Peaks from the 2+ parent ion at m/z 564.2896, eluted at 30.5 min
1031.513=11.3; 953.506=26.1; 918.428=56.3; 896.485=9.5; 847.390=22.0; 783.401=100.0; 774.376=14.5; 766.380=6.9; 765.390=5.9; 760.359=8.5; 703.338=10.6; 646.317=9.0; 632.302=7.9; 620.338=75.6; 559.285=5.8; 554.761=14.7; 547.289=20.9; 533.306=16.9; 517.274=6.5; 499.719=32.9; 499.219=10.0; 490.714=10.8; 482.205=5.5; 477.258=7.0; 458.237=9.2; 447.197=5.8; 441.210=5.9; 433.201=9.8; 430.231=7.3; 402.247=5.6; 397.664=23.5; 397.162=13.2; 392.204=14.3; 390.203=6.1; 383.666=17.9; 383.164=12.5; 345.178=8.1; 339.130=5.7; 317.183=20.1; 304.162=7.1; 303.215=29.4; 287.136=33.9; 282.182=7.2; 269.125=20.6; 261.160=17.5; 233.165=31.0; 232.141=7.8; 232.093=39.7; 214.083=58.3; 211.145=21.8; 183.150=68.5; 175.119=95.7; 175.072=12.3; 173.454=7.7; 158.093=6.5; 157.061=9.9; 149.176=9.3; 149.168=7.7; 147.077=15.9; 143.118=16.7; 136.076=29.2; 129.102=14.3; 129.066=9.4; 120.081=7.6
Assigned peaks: 175.119 = y1 | 303.215 = y2 | 533.306 = y4 | 620.338 = y5 | 783.401 = y6 | 392.204 = y6 2+ | 896.485 = y7 | 953.506 = y8 | 477.258 = y8 2+ | 175.072 = b2 | 232.093 = b3 | 345.178 = b4 | 158.093 = y1-NH3 | 765.390 = y6-H2O | 766.380 = y6-NH3 | 157.061 = b2-H2O | 214.083 = b3-H2O | 147.077 = a2 | 317.183 = a4 | 136.076 = imm(Y)
Best match: SSGLYSTEKR (prob. 0.99)
Formula: C47H78N14O18 | Precursor error: +2.5 ppm | Intensity explained: 47% | Backbone bonds with an ion: 7 of 9 | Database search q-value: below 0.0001 | Taxon: Fusobacterium nucleatum | Observed mass: 1126.565 Da | Order taken from the database: T7-E8

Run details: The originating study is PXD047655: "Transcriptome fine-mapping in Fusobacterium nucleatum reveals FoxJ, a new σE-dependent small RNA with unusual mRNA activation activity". organism=Fusobacterium nucleatum subsp. nucleatum ATCC 23726. Digestion: trypsin. The measurements used Orbitrap Fusion as the mass spectrometer and HCD for fragmentation.